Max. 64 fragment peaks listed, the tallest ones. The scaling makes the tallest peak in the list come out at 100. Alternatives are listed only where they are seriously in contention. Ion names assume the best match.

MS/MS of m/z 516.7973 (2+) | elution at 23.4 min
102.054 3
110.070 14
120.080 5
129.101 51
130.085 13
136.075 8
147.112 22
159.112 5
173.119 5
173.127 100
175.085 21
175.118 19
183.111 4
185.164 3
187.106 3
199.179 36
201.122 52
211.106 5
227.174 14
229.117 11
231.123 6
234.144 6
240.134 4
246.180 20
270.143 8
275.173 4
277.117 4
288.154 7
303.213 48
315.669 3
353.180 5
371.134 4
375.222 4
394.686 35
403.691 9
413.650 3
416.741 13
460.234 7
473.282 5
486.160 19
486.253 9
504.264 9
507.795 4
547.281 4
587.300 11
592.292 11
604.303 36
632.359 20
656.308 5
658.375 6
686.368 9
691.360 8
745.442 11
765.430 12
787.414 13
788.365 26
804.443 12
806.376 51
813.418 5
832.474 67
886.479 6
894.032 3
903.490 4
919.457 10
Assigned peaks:
ion	m/z
y1 +K	147.112
y2 +V	246.180
y3 +E	375.222
y4 +E	504.264
y5 +K	632.359
y6 +L	745.442
y7 +S	832.474
y7 2+	416.741
y8 2+ +L	473.282
b2 +SL	201.122
b3 +S	288.154
b6 +LKE	658.375
b7 +E	787.414
b8 +V	886.479
y1-H2O	129.101
y1-NH3	130.085
y4-H2O	486.253
b2-H2O	183.111
b3-H2O	270.143
a2	173.127
prec-H2O 2+	507.795
EV-H2O internal	211.106
EV internal	229.117
E immonium	102.054
Interpretation: SLSLKEEVK (almost certain)
Elemental formula: C45H81N11O16 | Calculated monoisotopic mass: 1031.5863 Da | Backbone bonds with an ion: 8 of 8 | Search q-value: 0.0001 | From protein: histidine kinase (Fjoh_3354, A5FEK4) | Location: 1003-1011 | Protein's organism: Flavobacterium johnsoniae

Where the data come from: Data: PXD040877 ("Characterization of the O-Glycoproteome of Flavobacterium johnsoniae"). The analysed material came from Flavobacterium johnsoniae UW101. The sample: strain: UW101; material: soluble fraction; extract: SDS-PAGE gel bands, trypsin digest. Digest: trypsin. Instrument | Orbitrap Fusion Lumos.